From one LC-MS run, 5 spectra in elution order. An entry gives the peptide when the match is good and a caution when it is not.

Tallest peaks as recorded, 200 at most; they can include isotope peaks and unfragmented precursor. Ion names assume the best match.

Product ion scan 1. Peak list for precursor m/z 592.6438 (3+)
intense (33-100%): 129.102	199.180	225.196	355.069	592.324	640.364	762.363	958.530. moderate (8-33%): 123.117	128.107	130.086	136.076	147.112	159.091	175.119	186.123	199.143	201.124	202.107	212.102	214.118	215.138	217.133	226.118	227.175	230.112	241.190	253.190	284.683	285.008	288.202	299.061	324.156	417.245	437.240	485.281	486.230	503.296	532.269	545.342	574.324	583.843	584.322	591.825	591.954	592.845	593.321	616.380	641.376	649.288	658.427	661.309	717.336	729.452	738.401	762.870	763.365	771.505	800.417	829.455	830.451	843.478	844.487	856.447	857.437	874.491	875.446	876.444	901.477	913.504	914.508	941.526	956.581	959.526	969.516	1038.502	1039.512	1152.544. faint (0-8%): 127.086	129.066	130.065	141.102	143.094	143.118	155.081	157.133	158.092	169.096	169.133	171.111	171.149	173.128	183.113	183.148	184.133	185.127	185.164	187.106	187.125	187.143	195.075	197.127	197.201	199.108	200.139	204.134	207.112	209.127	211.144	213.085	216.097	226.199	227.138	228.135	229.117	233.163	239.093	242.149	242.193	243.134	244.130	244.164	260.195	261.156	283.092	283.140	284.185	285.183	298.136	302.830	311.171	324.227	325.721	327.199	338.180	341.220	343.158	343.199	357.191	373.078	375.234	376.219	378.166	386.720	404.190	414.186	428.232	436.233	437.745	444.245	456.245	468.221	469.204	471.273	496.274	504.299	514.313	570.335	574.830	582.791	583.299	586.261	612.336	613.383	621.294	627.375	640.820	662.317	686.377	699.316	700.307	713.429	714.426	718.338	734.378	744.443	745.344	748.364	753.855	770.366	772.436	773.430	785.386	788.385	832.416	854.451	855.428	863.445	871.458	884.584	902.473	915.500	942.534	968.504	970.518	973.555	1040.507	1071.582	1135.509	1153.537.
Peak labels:
175.12: y1 +R
288.20: y2 +L
417.25: y3 +E
209.13: y3^2+
532.27: y4 +D
661.31: y5 +E
762.36: y6 +T
875.45: y7 +I
1038.50: y8 +Y
1152.54: y9 +N
640.82: y10^2+ +K
253.19: b2 +(+26.02)-IL
324.23: b3 +A
496.27: b5 +GD
738.40: b7 +KN
901.48: b8 +Y
158.09: y1-NH3
745.34: y6-NH3
857.44: y7-H2O
1135.51: y9-NH3
753.86: y13-NH3^2+
225.20: a2
242.15: internal LAG
136.08: imm Y
226.20: a2 isotope
662.32: y5 isotope
763.37: y6 isotope
876.44: y7 isotope
902.47: b8 isotope
1039.51: y8 isotope
1040.51: y8 2nd isotope
Proposed peptides:
  (+26.02)-ILAGDKNYITEDELR | 0.85
Precursor error: -0.3 ppm; Bond coverage: 12 of 14; Species: Mus musculus

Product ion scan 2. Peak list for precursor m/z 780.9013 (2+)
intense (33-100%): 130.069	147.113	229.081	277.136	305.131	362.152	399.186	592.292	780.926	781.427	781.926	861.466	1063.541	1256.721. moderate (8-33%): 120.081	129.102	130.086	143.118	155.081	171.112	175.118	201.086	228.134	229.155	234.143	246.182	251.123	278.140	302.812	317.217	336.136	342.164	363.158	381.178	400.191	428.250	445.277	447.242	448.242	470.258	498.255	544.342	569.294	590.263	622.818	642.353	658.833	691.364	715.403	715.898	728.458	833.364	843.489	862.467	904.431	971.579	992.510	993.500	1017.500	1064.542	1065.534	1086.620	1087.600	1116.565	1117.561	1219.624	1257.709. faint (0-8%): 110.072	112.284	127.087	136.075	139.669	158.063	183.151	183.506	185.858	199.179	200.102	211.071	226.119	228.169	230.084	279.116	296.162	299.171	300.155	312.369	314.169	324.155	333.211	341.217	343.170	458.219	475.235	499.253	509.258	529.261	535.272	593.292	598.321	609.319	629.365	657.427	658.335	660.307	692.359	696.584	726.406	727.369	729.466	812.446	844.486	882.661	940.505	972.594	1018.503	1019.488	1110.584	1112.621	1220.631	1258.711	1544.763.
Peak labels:
147.11: y1 +K
234.14: y2 +S
333.21: y3 +V
535.27: y5 +SD
592.29: y6 +G
691.36: y7 +V
861.47: y9 +GI
992.51: y10 +M
1063.54: y11 +A
1219.62: y13 +GV
229.08: b2 +(+42.01)-AD
342.16: b3 +I
399.19: b4 +G
498.26: b5 +V
569.29: b6 +A
129.10: y1-H2O
130.09: y1-NH3
211.07: b2-H2O
324.16: b3-H2O
381.18: b4-H2O
201.09: a2
314.17: a3
470.26: a5
228.13: internal GVA
341.22: internal IGVA
230.08: b2 isotope
343.17: b3 isotope
400.19: b4 isotope
593.29: y6 isotope
862.47: y9 isotope
1064.54: y11 isotope
1220.63: y13 isotope
Proposed peptides:
  (+42.01)-ADIGVAMGIVGSDVSK | 0.85
Chemical formula: C66H113N17O24S; Precursor error: +1.0 ppm; Bond coverage: 12 of 15; Species: Mus musculus

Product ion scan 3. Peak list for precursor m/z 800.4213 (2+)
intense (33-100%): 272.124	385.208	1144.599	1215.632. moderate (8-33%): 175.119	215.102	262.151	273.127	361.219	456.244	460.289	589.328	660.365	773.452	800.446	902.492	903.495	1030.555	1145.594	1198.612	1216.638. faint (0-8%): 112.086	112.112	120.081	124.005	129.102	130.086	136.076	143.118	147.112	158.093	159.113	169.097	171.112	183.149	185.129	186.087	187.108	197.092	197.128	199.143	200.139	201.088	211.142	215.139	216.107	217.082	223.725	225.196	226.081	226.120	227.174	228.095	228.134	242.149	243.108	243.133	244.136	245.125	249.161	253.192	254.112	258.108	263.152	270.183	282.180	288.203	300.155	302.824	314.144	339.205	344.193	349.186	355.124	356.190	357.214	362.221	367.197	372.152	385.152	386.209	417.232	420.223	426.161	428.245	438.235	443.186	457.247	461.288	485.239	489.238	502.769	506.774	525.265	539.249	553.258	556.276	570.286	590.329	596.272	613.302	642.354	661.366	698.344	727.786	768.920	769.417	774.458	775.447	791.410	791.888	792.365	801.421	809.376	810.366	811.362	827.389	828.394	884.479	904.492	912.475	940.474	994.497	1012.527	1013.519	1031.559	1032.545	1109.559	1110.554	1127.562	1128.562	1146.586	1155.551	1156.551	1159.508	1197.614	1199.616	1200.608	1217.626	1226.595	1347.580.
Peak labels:
175.12: y1 +R
262.15: y2 +S
361.22: y3 +V
460.29: y4 +V
589.33: y5 +E
660.37: y6 +A
773.45: y7 +L
902.49: y8 +E
1030.56: y9 +Q
1144.60: y10 +N
1215.63: y11 +A
215.10: b2 +(+27.99)-SV
272.12: b3 +G
385.21: b4 +L
456.24: b5 +A
570.29: b6 +N
698.34: b7 +Q
827.39: b8 +E
940.47: b9 +L
158.09: y1-NH3
245.13: y2-NH3
344.19: y3-NH3
642.35: y6-H2O
884.48: y8-H2O
1013.52: y9-NH3
506.77: y9-H2O^2+
1127.56: y10-NH3
1197.61: y11-H2O
1198.61: y11-NH3
197.09: b2-H2O
254.11: b3-H2O
367.20: b4-H2O
438.24: b5-H2O
553.26: b6-NH3
809.38: b8-H2O
810.37: b8-NH3
187.11: a2
357.21: a4
912.48: a9
791.41: precursor-H2O^2+
143.12: internal GL-CO
171.11: internal GL
185.13: internal LA
186.09: internal AN
199.14: internal VV
201.09: internal AE
215.14: internal EL-CO
242.15: internal GLA
243.11: internal NQ
243.13: internal EL
258.11: internal QE
270.18: internal VGL
300.16: internal AEV
314.14: internal ANQ
356.19: internal GLAN
372.15: internal NQE
443.19: internal ANQE
112.09: imm R-NH3
216.11: b2 isotope
263.15: y2 isotope
273.13: b3 isotope
362.22: y3 isotope
386.21: b4 isotope
457.25: b5 isotope
461.29: y4 isotope
590.33: y5 isotope
661.37: y6 isotope
774.46: y7 isotope
811.36: b8-NH3 isotope
828.39: b8 isotope
903.50: y8 isotope
904.49: y8 2nd isotope
1031.56: y9 isotope
1128.56: y10-NH3 isotope
1145.59: y10 isotope
1199.62: y11-NH3 isotope
1216.64: y11 isotope
Proposed peptides:
  (+27.99)-SVGLANQELAEVVSR | 0.45
  S(+27.99)VGLANQELAEVVSR | 0.40
Species: Mus musculus

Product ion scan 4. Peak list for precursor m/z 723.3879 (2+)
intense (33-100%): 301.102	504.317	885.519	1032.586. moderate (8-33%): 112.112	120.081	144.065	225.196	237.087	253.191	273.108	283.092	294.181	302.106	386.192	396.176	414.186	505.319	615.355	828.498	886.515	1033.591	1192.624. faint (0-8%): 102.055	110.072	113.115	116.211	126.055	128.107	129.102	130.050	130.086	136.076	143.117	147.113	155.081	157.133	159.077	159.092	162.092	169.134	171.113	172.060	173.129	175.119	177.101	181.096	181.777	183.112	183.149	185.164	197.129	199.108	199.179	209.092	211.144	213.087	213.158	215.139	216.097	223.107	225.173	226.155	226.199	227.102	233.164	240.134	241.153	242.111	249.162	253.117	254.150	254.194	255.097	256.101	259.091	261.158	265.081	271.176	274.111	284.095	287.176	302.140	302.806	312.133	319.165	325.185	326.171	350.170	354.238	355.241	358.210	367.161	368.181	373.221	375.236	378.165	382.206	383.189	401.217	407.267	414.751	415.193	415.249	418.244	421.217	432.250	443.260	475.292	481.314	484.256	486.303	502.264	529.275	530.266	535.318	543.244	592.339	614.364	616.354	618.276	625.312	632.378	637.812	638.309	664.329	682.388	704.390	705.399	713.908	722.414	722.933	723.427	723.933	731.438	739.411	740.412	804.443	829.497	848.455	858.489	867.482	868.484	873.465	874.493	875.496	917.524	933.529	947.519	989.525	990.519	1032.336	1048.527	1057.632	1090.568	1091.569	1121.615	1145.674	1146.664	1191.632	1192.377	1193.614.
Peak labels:
147.11: y1 +K
294.18: y2 +F
407.27: y3 +L
504.32: y4 +P
632.38: y5 +Q
731.44: y6 +V
828.50: y7 +P
414.75: y7^2+
885.52: y8 +G
443.26: y8^2+
1032.59: y9 +F
1145.67: y10 +I
172.06: b1 +(+42.01)-E
301.10: b2 +E
414.19: b3 +I
618.28: b5 +FG
129.10: y1-H2O
130.09: y1-NH3
615.36: y5-NH3
868.48: y8-NH3
283.09: b2-H2O
396.18: b3-H2O
543.24: b4-H2O
144.07: a1
273.11: a2
386.19: a3
155.08: internal GP
169.13: internal PV-CO
183.15: internal PL-CO
197.13: internal PV
211.14: internal PL
233.16: internal IF-CO
254.15: internal GPV
261.16: internal IF
325.19: internal PVQ
358.21: internal PLF
382.21: internal GPVQ
401.22: internal FGPV
682.39: internal PVQPLF
102.06: imm E
120.08: imm F
274.11: a2 isotope
284.10: b2-H2O isotope
302.11: b2 isotope
415.19: b3 isotope
415.25: y7^2+ isotope
505.32: y4 isotope
616.35: y5-NH3 isotope
829.50: y7 isotope
886.52: y8 isotope
1033.59: y9 isotope
Proposed peptides:
  (+42.01)-EEIFGPVQPLFK | 0.85
Chemical formula: C70H104N14O19; Precursor error: +0.7 ppm; Bond coverage: 11 of 11; Species: Mus musculus

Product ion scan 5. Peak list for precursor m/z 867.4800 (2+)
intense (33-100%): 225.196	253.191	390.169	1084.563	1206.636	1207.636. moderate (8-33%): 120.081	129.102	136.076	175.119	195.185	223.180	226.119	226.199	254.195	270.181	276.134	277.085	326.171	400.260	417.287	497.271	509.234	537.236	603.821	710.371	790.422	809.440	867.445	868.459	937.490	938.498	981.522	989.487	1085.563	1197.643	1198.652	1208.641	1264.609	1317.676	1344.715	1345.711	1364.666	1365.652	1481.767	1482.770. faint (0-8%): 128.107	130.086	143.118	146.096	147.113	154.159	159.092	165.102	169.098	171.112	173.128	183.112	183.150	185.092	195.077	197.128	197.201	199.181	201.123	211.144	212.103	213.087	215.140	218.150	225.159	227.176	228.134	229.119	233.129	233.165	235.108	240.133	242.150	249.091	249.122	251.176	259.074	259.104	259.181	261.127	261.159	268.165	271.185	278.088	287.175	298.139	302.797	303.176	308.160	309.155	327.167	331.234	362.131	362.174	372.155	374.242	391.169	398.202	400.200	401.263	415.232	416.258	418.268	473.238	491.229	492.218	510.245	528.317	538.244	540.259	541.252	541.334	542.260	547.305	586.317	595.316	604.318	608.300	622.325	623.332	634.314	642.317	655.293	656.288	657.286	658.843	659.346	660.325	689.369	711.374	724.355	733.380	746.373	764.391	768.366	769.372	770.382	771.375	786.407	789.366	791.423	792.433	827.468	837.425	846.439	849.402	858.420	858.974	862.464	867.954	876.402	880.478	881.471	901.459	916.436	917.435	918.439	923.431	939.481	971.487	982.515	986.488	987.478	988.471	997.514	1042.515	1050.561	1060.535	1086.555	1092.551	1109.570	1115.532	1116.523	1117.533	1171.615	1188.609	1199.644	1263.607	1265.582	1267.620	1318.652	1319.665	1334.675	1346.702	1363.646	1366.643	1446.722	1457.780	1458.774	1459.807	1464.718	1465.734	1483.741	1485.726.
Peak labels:
147.11: y1 +K
218.15: y2 +A
331.23: y3 +L
418.27: y4 +S
547.31: y5 +E
710.37: y6 +Y
809.44: y7 +V
880.48: y8 +A
981.52: y9 +T
1206.64: y11 +PQ
603.82: y11^2+
1481.77: y13 +FQ
253.19: b2 +(+26.02)-IL
400.26: b3 +F
528.32: b4 +Q
129.10: y1-H2O
130.09: y1-NH3
201.12: y2-NH3
862.46: y8-H2O
1092.55: y10-NH3
1317.68: y12-NH3
658.84: y12-H2O^2+
225.20: a2
143.12: internal AV-CO
171.11: internal AV
226.12: internal QP
233.17: internal LF-CO
261.16: internal LF
276.13: internal FQ
309.16: internal PQT-H2O
327.17: internal PQT
398.20: internal PQTA
497.27: internal PQTAV
120.08: imm F
136.08: imm Y
226.20: a2 isotope
254.20: b2 isotope
401.26: b3 isotope
604.32: y11^2+ isotope
659.35: y12-H2O^2+ isotope
711.37: y6 isotope
1207.64: y11 isotope
1208.64: y11 2nd isotope
1482.77: y13 isotope
Proposed peptides:
  (+26.02)-ILFQPQTAVYESLAK | 0.80

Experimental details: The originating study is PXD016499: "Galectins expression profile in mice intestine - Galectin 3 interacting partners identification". Organism: Mus musculus. Sample details: strain: C57BL/6; material: jejunum enterocytes. Digest: trypsin. Tandem mass spectra were obtained by HCD.